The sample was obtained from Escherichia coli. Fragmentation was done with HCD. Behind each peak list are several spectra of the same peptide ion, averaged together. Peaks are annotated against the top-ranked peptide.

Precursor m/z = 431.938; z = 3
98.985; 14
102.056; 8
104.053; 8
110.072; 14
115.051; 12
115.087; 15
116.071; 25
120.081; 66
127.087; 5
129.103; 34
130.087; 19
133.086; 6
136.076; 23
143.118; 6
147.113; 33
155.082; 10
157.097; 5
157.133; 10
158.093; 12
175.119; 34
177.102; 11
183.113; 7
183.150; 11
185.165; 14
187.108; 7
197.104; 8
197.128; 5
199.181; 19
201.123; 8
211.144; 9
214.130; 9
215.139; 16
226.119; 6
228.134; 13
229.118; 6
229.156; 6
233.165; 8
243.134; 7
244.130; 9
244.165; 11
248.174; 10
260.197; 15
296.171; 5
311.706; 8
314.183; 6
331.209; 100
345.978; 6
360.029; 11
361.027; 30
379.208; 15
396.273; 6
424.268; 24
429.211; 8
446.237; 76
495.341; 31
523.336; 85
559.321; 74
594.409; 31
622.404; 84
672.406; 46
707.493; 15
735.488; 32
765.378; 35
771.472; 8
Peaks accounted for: y1 +R = 175.119, y3 +GV = 331.209, y4 +D = 446.237, y5 +I = 559.321, y6 +L = 672.406, y7 +V = 771.472, b2 +GR = 214.130, b4 +PL = 424.268, b5 +V = 523.336, b6 +V = 622.404, b6^2+ = 311.706, b7 +L = 735.488, y1-NH3 = 158.093, y3-NH3 = 314.183, y4-NH3 = 429.211, b2-NH3 = 197.104, a4 = 396.273, a5 = 495.341, a6 = 594.409, a7 = 707.493, GV-CO internal = 129.103, GV internal = 157.097, PL-CO internal = 183.150, ID-CO internal = 201.123, PL internal = 211.144, ID internal = 229.118
Peptide candidates:
1. GRPLVVLIDGVR [near certain]
Modifications: none | Monoisotopic mass: 1292.7929 Da | Share of listed intensity explained: 59% | Bond coverage: 8 of 11 | Order taken from the database: G1-R2, P3-L4, G10-V11